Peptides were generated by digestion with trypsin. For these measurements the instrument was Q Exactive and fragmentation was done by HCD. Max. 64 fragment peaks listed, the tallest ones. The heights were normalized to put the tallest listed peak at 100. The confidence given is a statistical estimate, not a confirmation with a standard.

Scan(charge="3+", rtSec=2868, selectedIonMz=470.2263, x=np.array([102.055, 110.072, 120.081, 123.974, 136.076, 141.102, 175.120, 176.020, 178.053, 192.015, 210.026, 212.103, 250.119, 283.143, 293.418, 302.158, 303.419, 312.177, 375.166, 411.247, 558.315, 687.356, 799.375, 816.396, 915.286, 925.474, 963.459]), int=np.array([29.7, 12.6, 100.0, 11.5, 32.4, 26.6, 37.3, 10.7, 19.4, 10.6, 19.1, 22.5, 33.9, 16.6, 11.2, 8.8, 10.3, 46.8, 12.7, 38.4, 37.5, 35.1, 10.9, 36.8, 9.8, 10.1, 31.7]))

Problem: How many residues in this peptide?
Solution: The peptide is 11 residues long.

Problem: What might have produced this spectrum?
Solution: APNYFEEFVHR
Confidence: confident

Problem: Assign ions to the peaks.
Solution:
102.06	imm. E
110.07	imm. H
120.08	imm. F
136.08	imm. Y
141.10	a2
175.12	y1
212.10	int(PN)
283.14	b3
312.18	y2
375.17	int(PNY)
411.25	y3
558.32	y4
687.36	y5
799.38	y6-17
816.40	y6
963.46	y7

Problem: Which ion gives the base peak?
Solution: m/z 120.081 corresponds to imm. F, i.e. the immonium ion of phenylalanine.

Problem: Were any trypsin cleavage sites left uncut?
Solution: Missed sites: 0.